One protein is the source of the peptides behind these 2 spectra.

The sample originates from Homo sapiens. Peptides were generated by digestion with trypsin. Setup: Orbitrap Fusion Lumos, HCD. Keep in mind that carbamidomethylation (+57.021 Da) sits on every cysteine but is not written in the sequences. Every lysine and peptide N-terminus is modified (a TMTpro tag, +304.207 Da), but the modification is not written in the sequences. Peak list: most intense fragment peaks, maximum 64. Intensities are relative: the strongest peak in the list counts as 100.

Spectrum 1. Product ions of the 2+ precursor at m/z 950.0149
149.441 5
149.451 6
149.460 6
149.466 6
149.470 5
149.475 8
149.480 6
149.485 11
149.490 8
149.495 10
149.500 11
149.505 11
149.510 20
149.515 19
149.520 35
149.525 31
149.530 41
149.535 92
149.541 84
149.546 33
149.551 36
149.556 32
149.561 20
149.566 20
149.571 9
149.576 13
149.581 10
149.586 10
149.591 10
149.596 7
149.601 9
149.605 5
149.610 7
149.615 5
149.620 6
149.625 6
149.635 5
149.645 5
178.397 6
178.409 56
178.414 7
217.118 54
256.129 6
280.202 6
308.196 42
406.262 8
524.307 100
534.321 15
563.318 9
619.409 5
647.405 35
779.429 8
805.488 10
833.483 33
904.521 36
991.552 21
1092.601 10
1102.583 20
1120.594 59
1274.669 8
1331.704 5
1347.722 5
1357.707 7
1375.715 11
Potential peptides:
1) TQLWASEPGTPPLPT, high, 99%
Ions assigned: 217.12 is y2 | 256.13 is internal PGT | 308.20 is internal PPL | 406.26 is b1 | 524.31 is y5 | 534.32 is b2 | 563.32 is internal PGTPPL | 619.41 is a3 | 647.41 is b3 | 779.43 is y8 | 805.49 is a4 | 833.48 is b4 | 904.52 is b5 | 991.55 is b6 | 1092.60 is a7 | 1102.58 is b7-H2O | 1120.59 is b7 | 1274.67 is b9 | 1347.72 is a10 | 1357.71 is b10-H2O | 1375.72 is b10

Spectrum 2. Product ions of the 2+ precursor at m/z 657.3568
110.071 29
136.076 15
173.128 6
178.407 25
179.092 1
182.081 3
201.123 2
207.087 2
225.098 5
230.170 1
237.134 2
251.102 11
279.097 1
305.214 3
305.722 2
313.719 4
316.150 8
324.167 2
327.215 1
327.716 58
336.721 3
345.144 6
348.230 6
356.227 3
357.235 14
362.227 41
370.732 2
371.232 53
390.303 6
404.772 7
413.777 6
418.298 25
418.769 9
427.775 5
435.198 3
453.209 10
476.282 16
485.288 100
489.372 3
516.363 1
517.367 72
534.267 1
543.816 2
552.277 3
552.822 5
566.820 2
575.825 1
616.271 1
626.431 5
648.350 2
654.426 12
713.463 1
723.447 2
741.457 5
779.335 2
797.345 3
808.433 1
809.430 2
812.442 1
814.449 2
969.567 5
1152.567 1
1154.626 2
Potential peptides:
1) IVHSLDYY, high, 99%
Ions assigned: 110.07 is imm(H) | 136.08 is imm(Y) | 173.13 is internal SL-CO | 182.08 is y1 | 201.12 is internal SL | 207.09 is internal HS-H2O | 225.10 is internal HS | 237.13 is internal VH | 251.10 is internal DY-CO | 279.10 is internal DY | 305.21 is intact tag | 316.15 is internal SLD | 324.17 is internal VHS | 345.14 is y2 | 362.23 is b4-H2O++ | 371.23 is b4++ | 390.30 is a1 | 418.30 is b1 | 418.77 is b5-H2O++ | 427.78 is b5++ | 453.21 is internal HSLD | 476.28 is b6-H2O++ | 485.29 is b6++ | 489.37 is a2 | 517.37 is b2 | 566.82 is b7++ | 626.43 is a3 | 648.35 is precursor-H2O++ | 654.43 is b3 | 713.46 is a4 | 723.45 is b4-H2O | 741.46 is b4 | 779.34 is y6-H2O | 797.35 is y6 | 969.57 is b6

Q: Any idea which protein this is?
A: Serrate RNA effector molecule homolog (SRRT, Q9BXP5).

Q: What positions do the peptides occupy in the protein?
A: TQLWASEPGTPPLPT (535-549), IVHSLDYY (618-625).

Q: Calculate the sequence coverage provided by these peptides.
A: Of the 876 residues in the protein, the peptides cover 23, or 3%.